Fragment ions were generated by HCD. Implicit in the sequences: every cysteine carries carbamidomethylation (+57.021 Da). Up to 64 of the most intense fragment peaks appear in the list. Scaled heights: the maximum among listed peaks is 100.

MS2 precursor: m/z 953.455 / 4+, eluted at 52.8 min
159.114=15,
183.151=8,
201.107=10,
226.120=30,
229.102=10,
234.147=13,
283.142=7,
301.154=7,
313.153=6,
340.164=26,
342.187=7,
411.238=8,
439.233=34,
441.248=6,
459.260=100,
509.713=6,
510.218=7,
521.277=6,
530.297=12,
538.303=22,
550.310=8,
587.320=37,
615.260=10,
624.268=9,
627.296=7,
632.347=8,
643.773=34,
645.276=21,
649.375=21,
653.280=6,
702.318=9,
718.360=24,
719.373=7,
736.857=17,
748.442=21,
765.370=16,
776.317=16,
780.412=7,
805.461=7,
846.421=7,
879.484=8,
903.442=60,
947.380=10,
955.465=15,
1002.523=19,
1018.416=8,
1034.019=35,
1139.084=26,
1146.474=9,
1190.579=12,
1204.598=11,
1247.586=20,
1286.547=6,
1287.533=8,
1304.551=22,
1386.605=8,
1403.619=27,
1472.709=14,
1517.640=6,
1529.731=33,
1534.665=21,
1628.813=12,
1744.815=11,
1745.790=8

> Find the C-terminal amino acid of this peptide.
Lysine, K.

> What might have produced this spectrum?
PMPN[Deamidated]GFMGNAQTGVMPLPQNVVGPQGGMVGQMGAPQSK
Match confidence: firm

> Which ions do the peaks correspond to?
201.107: a2 | 226.120: int PQ | 229.102: b2 | 234.147: y2 | 283.142: int GPQ | 301.154: int AQT | 313.153: int PQS | 340.164: int PQN | 342.187: int MPL | 439.233: int PQNV | 441.248: y4-H2O | 459.260: y4 | 530.297: y5 | 538.303: int PQNVV | 587.320: y6 | 645.276: b6 | 649.375: int PLPQNV | 718.360: y7 | 736.857: y15^2 | 765.370: y16^2 | 776.317: b7 | 846.421: y8 | 903.442: y9 | 947.380: b9 | 1018.416: b10 | 1034.019: y21^2 | 1139.084: y23^2 | 1146.474: b11 | 1190.579: y12 | 1204.598: y24^2 | 1247.586: y13 | 1286.547: b13-H2O | 1287.533: b13-NH3 | 1304.551: b13 | 1386.605: b14-NH3 | 1403.619: b14 | 1472.709: y15 | 1517.640: b15-NH3 | 1529.731: y16 | 1534.665: b15 | 1628.813: y17 | 1744.815: b17